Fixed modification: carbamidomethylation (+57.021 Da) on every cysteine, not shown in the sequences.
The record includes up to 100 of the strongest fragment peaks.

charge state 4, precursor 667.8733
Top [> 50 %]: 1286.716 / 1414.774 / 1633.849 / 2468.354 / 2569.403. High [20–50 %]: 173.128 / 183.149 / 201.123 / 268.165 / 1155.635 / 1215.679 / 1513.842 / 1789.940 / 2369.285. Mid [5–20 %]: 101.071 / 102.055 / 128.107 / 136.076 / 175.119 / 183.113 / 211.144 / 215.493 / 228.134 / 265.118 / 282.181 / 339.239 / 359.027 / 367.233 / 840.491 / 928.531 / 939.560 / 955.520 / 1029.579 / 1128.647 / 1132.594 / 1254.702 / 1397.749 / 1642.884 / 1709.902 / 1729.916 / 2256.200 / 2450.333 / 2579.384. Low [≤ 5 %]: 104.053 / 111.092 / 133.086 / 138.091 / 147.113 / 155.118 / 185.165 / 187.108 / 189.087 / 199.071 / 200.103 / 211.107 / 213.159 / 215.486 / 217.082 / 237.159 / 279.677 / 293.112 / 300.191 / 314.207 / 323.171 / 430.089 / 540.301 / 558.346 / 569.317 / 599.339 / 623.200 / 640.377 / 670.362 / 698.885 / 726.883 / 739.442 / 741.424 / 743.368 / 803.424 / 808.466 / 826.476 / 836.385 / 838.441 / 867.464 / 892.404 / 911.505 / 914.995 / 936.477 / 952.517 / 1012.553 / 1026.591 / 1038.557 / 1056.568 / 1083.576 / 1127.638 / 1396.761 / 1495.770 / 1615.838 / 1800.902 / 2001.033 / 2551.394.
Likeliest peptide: VTVIVRGDVSEVQASVTAGIENIRR, high, 99%
Mods: none
Error: -1.0 ppm
Protein: Carboxysome shell protein CcmK1 (ccmK1, P72760)
Residues: 42-66
Stretches of unproven order: V5-R6, G7-D8, A18-E21, N22-R24
Marked peaks:
mz,ion
2468.354,y(23)
1286.716,y(12)
1414.774,y(13)
2569.403,y(24)
2369.285,y(22)
1155.635,b(11)
173.128,a(2)
1215.679,y(11)
201.123,b(2)
1513.842,y(14)
1397.749,y(13)-NH3
282.181,b(3)-H2O
175.119,y(1)
183.113,b(2)-H2O
2256.200,y(21)
1029.579,y(9)
1254.702,b(12)
1729.916,y(16)
939.560,b(9)
840.491,b(8)
1128.647,y(10)
101.071,imm. Q
1642.884,y(15)
228.134,internal-VQ
102.055,imm. E
2450.333,y(23)-H2O
928.531,y(8)
217.082,internal-SE
1026.591,b(10)
1396.761,y(13)-H2O
1012.553,y(9)-NH3
1127.638,a(11)
698.885,y(13)-H2O++
2551.394,y(24)-H2O
2001.033,y(19)
300.191,b(3)
670.362,y(5)-NH3
200.103,internal-QA
914.995,y(17)++
189.087,internal-SE-CO
279.677,y(4)++
569.317,b(11)-H2O++
558.346,y(4)
185.165,internal-VI-CO
199.071,internal-SE-H2O
911.505,y(8)-NH3
314.207,internal-TVI
187.108,internal-VS
213.159,internal-VI
599.339,y(11)-H2O++

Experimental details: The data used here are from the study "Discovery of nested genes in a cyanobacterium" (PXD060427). Organism(s): Synechocystis sp. PCC 6803. Cleaved with trypsin. Acquired on Q Exactive HF. Fragment m/z values are singly charged equivalents where a charge could be assigned, and as recorded otherwise.